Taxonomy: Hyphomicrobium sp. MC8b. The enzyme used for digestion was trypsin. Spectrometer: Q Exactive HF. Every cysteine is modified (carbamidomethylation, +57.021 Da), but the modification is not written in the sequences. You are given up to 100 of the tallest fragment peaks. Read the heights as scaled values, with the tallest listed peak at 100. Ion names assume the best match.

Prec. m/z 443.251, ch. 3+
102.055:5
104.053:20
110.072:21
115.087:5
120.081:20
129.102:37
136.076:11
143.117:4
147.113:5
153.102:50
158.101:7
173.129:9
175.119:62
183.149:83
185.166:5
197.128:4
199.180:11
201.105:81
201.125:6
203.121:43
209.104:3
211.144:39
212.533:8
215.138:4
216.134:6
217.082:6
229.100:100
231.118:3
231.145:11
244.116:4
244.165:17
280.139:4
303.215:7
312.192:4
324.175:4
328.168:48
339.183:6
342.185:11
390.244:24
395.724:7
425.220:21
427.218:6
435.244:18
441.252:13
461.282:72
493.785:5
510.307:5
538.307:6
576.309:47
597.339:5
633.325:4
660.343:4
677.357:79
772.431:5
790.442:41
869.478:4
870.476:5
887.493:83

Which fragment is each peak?
229.100 is int PM, 183.149 is a2+, 887.493 is y8+, 201.105 is int PM-CO, 677.357 is y6+, 461.282 is y4+, 328.168 is int PMV, 203.121 is int MV-CO, 790.442 is y7+, 211.144 is b2+, 129.102 is y1-H2O+, 425.220 is int PMVP, 104.053 is immonium M, 435.244 is y8-H2O++, 441.252 is b4+, 231.145 is y4++, 342.185 is b3+, 173.129 is int IS-CO, 303.215 is y2+, 395.724 is y7++, 217.082 is int SE, 538.307 is b5+, 427.218 is int PISE, 339.183 is y6++, 201.125 is int IS, 772.431 is y7-H2O+, 870.476 is y8-NH3+, 102.055 is immonium E, 147.113 is y1+, 493.785 is y9++, 510.307 is a5+, 869.478 is y8-H2O+, 324.175 is b3-H2O+, 197.128 is int VP, 231.118 is int MV

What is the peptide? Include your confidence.
LPMVPISESARK (0.99)